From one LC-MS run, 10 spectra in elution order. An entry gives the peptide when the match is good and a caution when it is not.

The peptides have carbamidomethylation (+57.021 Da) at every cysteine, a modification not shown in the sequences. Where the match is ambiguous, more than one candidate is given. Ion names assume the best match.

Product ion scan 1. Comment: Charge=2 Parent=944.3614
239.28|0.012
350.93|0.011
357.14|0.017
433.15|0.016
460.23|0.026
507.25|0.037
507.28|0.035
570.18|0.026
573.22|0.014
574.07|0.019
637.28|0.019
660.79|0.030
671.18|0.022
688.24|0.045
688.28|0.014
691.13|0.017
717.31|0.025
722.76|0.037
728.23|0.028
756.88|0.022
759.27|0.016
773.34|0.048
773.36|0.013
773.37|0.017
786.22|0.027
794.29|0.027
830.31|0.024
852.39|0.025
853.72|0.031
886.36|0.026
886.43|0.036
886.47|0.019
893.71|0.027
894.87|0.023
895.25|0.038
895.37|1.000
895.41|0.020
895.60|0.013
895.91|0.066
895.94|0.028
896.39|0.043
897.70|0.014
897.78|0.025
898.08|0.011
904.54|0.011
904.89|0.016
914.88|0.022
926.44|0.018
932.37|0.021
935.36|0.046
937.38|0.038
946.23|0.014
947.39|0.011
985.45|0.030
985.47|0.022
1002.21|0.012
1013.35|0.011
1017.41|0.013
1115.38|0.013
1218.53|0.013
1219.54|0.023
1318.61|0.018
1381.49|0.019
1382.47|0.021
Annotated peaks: y5+ 507.25 | y7+ 773.34 | y8+ 886.43 | y13++ 717.31 | b6+ 671.18 | b7+ 786.22 | b10+ 1115.38 | b12+ 1381.49 | b4-H3PO4+ 357.14 | b6-H3PO4+ 573.22 | b7-H3PO4+ 688.24 | b10-H3PO4+ 1017.41 | p-H3PO4++ 895.37 | p-H2O++ 935.36
Suggested sequence: GSET(+79.97)DTDSEIHESASDK [low, 55%] or GS(+79.97)ETDTDSEIHESASDK [very low, 25%] or GSETDT(+79.97)DSEIHESASDK [very low, 10%]
Same sequence; the site is what is uncertain.

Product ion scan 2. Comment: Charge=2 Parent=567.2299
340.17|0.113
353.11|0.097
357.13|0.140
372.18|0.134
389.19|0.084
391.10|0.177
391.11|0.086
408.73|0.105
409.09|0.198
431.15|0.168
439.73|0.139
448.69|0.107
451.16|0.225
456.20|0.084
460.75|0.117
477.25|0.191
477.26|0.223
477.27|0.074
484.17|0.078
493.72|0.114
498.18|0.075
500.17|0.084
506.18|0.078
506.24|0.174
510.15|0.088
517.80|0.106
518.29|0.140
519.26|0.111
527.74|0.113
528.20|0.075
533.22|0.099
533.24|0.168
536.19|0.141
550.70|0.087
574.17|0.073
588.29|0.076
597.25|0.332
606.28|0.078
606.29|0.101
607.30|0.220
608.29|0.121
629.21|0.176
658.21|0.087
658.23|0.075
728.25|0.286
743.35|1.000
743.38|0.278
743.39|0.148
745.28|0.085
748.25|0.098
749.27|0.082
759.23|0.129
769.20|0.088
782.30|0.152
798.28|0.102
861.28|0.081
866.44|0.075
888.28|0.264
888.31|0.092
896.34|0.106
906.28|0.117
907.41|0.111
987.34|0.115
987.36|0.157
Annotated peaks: y4+ 477.25 | y5+ 606.29 | y6+ 743.35 | y6++ 372.18 | b2+ 391.10 | b5+ 728.25 | b6+ 888.28 | b7+ 987.34 | y3-NH3+ 389.19 | b3-H2O+ 510.15 | a3+ 500.17
Suggested sequence: FY(+79.97)HEACVK [high, 99%]
Backbone bonds with an ion: 6 of 7 | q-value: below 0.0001

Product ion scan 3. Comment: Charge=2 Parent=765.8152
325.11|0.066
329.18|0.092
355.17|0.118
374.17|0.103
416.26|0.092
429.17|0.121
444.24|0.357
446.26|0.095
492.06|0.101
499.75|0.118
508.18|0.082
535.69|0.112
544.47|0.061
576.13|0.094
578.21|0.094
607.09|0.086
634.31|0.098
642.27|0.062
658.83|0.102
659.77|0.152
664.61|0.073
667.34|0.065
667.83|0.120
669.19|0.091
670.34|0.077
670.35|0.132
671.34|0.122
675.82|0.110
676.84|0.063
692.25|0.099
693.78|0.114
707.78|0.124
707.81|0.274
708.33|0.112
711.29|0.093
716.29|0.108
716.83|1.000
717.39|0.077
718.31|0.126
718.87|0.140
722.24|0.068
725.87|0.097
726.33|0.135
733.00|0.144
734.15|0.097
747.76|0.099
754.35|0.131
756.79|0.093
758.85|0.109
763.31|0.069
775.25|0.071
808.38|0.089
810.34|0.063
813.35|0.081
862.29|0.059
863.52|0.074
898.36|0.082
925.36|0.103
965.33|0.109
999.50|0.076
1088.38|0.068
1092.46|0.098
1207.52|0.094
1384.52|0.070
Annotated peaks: y4+ 444.24 | y6+ 670.34 | y11+ 1207.52 | b4+ 508.18 | b12+ 1384.52 | y3-H2O+ 329.18 | y10-H2O+ 1092.46 | b7-H3PO4+ 763.31 | p-H3PO4++ 716.83
Suggested sequence: RS(+79.97)PSVSS(+79.97)PEPAEK [very low, 25%] or RSPSVS(+79.97)S(+79.97)PEPAEK [very low, 20%] or RSPS(+79.97)VSS(+79.97)PEPAEK [very low, 15%] or RS(+79.97)PSVS(+79.97)SPEPAEK [very low, 15%] or something else [very low, 25%]
Same sequence; the site is what is uncertain.

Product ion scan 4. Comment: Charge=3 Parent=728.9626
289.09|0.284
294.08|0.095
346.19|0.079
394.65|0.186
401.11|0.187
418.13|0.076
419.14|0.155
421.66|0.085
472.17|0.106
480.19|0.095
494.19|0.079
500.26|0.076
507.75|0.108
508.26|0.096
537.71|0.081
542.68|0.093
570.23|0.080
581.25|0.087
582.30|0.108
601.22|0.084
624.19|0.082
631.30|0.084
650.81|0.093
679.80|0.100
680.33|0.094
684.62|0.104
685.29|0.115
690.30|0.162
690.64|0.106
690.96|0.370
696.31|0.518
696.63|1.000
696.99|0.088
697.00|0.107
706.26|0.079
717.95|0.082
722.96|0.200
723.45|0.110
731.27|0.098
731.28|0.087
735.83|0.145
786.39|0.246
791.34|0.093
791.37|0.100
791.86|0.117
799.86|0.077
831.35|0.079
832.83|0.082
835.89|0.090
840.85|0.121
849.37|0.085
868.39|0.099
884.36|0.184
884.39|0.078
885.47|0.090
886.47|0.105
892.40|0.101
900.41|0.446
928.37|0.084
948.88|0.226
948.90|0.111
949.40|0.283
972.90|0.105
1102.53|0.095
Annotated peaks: y6+ 786.39 | y7+ 885.47 | y8++ 507.75 | y15++ 884.36 | y16++ 948.90 | b2+ 289.09 | b3+ 418.13 | b6+ 731.28 | y5-H2O+ 582.30 | y11-H2O++ 690.30 | y13-H3PO4++ 735.83 | y14-H3PO4++ 799.86 | b3-NH3+ 401.11 | p-H3PO4+++ 696.31 | p-H2O+++ 722.96 | p-H3PO4+++ isotope 696.63
Suggested sequence: CQEAQNGSES(+79.97)EVWTHQSK [low, 45%] or CQEAQNGS(+79.97)ESEVWTHQSK [low, 45%]
Same sequence; the site is what is uncertain.

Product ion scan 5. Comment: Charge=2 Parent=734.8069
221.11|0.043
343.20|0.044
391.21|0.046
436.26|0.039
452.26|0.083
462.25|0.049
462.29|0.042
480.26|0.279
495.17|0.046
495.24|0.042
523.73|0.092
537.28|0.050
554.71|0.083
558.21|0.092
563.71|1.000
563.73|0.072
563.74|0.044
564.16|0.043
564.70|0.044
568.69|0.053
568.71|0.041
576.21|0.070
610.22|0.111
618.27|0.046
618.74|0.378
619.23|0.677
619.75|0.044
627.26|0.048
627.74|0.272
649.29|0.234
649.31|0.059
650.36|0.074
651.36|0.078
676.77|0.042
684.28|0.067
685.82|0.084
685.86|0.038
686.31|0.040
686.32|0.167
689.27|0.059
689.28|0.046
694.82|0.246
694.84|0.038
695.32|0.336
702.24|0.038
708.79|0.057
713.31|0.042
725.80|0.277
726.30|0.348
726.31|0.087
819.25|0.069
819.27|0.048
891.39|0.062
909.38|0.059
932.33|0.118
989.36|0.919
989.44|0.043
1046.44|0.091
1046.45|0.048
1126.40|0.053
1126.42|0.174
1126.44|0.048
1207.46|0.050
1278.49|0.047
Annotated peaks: y4+ 576.21 | y5+ 819.25 | y6+ 932.33 | y7+ 989.36 | y7++ 495.17 | y8+ 1126.40 | y8++ 563.71 | y9++ 627.74 | y10++ 684.28 | b3+ 343.20 | b4+ 480.26 | b5+ 537.28 | b6+ 650.36 | b8++ 568.71 | b9+ 1207.46 | y4-H2O+ 558.21 | y8-H2O++ 554.71 | y9-H2O++ 618.74 | y9-NH3++ 619.23 | b4-H2O+ 462.25 | a4+ 452.26 | p-H3PO4++ 685.82 | p-H2O++ 725.80 | p-NH3++ 726.30
Suggested sequence: TLQHGLY(+79.97)Y(+79.97)ASR [high, 98%]
Backbone bonds with an ion: 9 of 10

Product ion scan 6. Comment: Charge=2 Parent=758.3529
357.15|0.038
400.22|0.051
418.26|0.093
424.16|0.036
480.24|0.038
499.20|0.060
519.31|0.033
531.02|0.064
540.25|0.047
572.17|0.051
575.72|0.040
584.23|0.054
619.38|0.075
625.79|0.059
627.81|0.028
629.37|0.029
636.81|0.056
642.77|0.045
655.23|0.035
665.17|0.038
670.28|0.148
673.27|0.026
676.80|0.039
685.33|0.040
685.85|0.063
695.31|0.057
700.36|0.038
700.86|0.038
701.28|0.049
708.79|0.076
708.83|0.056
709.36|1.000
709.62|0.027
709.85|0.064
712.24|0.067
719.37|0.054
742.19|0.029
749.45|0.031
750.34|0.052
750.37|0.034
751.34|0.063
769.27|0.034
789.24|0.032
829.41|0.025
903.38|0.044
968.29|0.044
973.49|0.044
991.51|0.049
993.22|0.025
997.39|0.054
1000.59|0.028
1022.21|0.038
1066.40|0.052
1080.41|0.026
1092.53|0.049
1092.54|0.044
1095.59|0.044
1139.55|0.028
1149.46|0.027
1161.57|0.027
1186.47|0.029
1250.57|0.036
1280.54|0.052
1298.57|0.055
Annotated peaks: y4+ 418.26 | y5+ 519.31 | y9+ 991.51 | y10+ 1092.54 | b3+ 424.16 | b6+ 769.27 | b8+ 997.39 | b8++ 499.20 | b11+ 1298.57 | y9-H2O+ 973.49 | y11-H3PO4+ 1161.57 | b9-H2O+ 1080.41 | b10-H2O++ 584.23 | b11-H2O+ 1280.54 | p-H3PO4++ 709.36
Suggested sequence: KQS(+79.97)TDEEVTSLAK [fairly high, 95%]
Backbone bonds with an ion: 6 of 12 | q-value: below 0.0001

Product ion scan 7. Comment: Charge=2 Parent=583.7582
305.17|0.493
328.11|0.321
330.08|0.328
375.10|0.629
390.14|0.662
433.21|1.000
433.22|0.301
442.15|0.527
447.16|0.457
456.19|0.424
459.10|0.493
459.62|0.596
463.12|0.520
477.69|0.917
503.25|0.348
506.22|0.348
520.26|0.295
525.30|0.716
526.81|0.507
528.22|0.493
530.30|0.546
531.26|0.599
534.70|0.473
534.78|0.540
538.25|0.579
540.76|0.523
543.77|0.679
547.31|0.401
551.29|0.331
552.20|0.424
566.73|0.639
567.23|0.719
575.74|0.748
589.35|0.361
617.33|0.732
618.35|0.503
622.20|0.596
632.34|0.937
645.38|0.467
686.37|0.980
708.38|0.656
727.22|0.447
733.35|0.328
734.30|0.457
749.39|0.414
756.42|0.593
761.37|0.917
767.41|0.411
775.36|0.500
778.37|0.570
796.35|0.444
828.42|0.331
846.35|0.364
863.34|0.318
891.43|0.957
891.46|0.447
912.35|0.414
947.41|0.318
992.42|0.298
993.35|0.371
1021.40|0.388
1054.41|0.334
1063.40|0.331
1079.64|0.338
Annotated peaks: y2+ 390.14 | y5+ 734.30 | y6+ 863.34 | b3+ 433.22 | b5+ 617.33 | a5+ 589.35 | p-H3PO4++ 534.78
Suggested sequence: RFEIACY(+79.97)K [fairly high, 90%]
Backbone bonds with an ion: 4 of 7 | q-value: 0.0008

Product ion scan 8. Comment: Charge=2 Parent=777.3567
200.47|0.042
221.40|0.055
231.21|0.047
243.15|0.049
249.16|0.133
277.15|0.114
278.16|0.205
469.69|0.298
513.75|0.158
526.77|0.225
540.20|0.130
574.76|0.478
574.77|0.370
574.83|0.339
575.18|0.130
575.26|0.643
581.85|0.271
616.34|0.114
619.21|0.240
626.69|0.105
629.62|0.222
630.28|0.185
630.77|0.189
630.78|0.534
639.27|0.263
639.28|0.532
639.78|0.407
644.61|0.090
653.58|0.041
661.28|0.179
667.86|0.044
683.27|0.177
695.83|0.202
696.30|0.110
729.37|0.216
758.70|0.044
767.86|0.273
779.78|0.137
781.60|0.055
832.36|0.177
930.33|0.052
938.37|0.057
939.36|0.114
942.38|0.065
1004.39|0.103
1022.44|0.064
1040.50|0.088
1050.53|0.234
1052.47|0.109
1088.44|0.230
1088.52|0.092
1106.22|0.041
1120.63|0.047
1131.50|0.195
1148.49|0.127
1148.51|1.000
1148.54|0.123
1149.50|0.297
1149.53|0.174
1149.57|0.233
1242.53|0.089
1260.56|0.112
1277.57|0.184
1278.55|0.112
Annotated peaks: y4+ 661.28 | y6+ 938.37 | y6++ 469.69 | y8+ 1148.51 | y8++ 574.76 | y9+ 1277.57 | y9++ 639.28 | y10++ 695.83 | b2+ 277.15 | b5+ 616.34 | y8-NH3+ 1131.50 | y9-H2O++ 630.28 | y9-NH3++ 630.77 | a2+ 249.16
Suggested sequence: YLEPLYNDY(+79.97)RK [low, 55%] or YLEPLY(+79.97)NDYRK [low, 45%]
Same sequence; the site is what is uncertain.

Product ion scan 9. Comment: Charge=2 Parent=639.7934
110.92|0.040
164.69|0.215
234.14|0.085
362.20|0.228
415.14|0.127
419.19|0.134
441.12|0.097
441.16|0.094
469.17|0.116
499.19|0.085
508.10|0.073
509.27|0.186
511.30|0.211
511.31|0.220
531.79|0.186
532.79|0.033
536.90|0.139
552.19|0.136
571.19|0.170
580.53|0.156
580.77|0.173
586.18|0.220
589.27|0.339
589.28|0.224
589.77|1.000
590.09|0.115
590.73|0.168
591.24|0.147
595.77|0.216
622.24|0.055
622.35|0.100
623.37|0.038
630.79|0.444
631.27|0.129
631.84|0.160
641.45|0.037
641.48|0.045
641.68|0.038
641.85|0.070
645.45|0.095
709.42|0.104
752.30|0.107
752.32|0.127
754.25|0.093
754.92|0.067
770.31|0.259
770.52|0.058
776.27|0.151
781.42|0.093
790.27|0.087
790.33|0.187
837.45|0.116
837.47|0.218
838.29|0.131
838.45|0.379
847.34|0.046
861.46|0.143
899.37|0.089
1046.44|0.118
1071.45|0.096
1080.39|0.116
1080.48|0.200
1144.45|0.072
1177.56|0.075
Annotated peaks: y2+ 234.14 | y3+ 362.20 | y4+ 509.27 | y5+ 622.35 | y8+ 837.45 | y9+ 1080.48 | y10++ 589.27 | b7+ 770.31 | b5-H2O+ 552.19 | b7-H2O+ 752.30 | b8-H2O+ 899.37 | p-H2O++ 630.79 | p-NH3++ 631.27
Suggested sequence: TPY(+79.97)GASIFQSK [high, 99%]
Backbone bonds with an ion: 7 of 10

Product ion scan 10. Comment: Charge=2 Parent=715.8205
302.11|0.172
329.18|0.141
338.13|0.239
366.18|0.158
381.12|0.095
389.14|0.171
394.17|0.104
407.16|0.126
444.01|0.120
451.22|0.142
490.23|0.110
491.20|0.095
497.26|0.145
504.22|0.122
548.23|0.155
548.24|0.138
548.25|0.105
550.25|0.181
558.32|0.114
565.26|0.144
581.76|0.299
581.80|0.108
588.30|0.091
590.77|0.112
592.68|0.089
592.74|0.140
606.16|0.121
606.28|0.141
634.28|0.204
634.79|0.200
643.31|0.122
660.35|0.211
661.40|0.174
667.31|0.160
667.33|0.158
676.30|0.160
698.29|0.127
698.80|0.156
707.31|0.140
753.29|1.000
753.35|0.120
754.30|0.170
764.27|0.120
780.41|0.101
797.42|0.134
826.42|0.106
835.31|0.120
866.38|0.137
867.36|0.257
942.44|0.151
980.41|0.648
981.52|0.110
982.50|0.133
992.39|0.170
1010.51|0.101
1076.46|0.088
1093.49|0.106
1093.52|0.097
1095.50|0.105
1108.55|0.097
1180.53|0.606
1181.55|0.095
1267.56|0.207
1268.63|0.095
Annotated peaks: y5+ 753.29 | y6+ 866.38 | y7+ 980.41 | y8+ 1093.49 | y9+ 1180.53 | y9++ 590.77 | y10+ 1267.56 | y10++ 634.28 | b3+ 338.13 | b4+ 451.22 | b5+ 565.26 | y8-NH3+ 1076.46 | y9-H2O++ 581.76 | b5-NH3+ 548.23 | int. NLFD 490.23
Suggested sequence: YSSLNLFDTY(+79.97)K [high, 99%]
Backbone bonds with an ion: 6 of 10 | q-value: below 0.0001

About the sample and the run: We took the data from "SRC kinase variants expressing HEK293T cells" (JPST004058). Sample origin: Homo sapiens. Sample conditions: strain: HEK293T; material: cell lysate; extract: TiO2 phosphopeptide enrichment. The protease here was trypsin.